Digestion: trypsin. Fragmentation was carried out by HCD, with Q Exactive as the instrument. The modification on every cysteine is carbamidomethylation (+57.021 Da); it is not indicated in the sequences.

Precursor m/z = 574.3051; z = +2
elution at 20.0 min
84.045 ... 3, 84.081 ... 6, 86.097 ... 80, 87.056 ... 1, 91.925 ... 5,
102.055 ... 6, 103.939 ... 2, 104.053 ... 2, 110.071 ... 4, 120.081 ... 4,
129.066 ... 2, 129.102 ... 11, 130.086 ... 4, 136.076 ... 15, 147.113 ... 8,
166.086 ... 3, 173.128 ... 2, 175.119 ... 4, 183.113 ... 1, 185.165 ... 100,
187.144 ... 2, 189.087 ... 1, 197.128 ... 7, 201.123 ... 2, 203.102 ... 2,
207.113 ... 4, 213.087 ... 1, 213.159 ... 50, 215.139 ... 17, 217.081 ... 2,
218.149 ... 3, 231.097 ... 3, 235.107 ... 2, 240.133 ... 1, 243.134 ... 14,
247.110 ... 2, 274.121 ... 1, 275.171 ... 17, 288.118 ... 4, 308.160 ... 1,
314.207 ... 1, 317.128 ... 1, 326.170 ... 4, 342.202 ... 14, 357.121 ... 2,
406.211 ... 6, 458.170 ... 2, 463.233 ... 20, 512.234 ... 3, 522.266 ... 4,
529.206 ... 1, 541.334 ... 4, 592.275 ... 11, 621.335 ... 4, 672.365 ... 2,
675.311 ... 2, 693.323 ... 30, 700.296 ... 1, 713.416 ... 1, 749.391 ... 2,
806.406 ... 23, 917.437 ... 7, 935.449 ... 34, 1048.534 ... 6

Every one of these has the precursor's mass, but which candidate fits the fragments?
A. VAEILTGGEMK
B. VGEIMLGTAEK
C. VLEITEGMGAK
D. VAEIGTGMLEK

(C)

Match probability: 99%
Peak identities: [(84.045, "imm. E-H2O"), (84.081, "imm. K-NH3"), (86.097, "imm. L/I"), (102.055, "imm. E"), (104.053, "imm. M"), (129.066, "int(GA)"), (129.102, "y1-H2O"), (130.086, "y1-NH3"), (147.113, "y1"), (185.165, "a2"), (187.144, "int(IT-CO)"), (197.128, "int(IT-H2O)"), (201.123, "y2-NH3"), (203.102, "int(TE-CO)"), (213.087, "int(TE-H2O)"), (213.159, "b2"), (215.139, "int(IT)"), (218.149, "y2"), (231.097, "int(TE)"), (243.134, "int(LE)"), (275.171, "y3"), (288.118, "int(TEG)"), (314.207, "a3"), (317.128, "int(GMGA)"), (342.202, "b3"), (406.211, "y4"), (463.233, "y5"), (592.275, "y6"), (675.311, "y7-H2O"), (693.323, "y7"), (806.406, "y8"), (917.437, "y9-H2O"), (935.449, "y9"), (1048.534, "y10")]